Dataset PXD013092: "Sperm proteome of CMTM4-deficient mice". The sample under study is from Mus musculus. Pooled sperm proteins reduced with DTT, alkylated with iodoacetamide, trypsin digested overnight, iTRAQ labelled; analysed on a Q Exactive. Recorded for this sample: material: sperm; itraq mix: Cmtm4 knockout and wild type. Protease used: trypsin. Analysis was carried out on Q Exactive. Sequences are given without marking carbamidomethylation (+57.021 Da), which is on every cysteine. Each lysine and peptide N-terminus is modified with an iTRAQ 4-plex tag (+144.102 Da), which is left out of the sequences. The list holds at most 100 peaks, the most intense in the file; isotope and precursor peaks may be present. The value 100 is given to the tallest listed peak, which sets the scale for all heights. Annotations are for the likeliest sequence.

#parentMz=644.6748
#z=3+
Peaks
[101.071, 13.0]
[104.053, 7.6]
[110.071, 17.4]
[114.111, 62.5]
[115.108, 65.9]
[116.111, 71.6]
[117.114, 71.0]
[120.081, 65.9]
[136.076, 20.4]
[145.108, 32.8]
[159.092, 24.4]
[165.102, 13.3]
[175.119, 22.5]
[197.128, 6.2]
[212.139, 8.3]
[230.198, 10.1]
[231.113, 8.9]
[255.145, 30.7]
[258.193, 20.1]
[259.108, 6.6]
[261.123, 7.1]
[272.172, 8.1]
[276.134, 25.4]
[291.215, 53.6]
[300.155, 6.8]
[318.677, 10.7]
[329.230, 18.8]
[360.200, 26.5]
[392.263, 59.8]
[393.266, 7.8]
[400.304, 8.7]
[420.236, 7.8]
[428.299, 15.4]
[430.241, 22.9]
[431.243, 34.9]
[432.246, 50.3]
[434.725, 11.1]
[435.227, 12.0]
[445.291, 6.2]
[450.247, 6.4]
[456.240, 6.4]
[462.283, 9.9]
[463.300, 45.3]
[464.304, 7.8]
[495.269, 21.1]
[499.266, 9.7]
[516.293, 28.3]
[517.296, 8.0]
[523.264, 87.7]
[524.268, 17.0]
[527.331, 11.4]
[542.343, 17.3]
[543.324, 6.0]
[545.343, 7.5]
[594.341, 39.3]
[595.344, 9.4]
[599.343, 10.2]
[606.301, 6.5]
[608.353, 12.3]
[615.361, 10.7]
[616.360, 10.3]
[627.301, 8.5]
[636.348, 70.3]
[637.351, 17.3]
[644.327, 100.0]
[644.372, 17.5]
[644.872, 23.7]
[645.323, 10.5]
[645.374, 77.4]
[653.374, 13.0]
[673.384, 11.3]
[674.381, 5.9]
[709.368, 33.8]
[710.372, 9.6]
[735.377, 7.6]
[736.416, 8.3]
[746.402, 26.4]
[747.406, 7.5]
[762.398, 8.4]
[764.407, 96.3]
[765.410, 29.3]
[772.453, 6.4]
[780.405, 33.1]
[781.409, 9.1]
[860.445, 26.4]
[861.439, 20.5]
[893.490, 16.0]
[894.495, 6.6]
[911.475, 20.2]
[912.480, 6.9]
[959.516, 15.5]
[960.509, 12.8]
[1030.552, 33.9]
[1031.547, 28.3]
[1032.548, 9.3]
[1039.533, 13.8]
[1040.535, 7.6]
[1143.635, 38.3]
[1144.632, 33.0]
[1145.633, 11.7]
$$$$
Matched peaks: y1 at 291.22, y2 at 392.26, y3 at 463.30, y4 at 594.34, y5 at 709.37, y6 at 780.41, y7 at 893.49, b2 at 360.20, b3 at 523.26, b4 at 636.35, b5 at 764.41, b6 at 911.48, b7 at 1039.53, y3-H2O at 445.29, y6-H2O at 762.40, b5-H2O at 746.40, a3 at 495.27, a4 at 608.35, a5 at 736.42, int. QF at 276.13, int. LAD at 300.16, imm(Q) at 101.07, imm(M) at 104.05, imm(F) at 120.08, imm(Y) at 136.08, cleaved tag at 145.11, reporter ion at 114.11, reporter ion at 115.11, reporter ion at 116.11, reporter ion at 117.11, y2 iso1 at 393.27, y3 iso1 at 464.30, b3 iso1 at 524.27, y4 iso1 at 595.34, b4 iso1 at 637.35, y5 iso1 at 710.37, b5-H2O iso1 at 747.41, b5 iso1 at 765.41, y6 iso1 at 781.41, y7 iso1 at 894.50, b6 iso1 at 912.48, b7 iso1 at 1040.54
Ranking:
* SQYLQFQLADMATK [99%]
Modifications: only the fixed ones
Precursor mass error: -2.1 ppm
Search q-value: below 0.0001
From protein: Isobutyryl-CoA dehydrogenase, mitochondrial (Acad8, Q9D7B6)
Residues: 310-323
Species: Mus musculus
Measured neutral mass: 1931.003 Da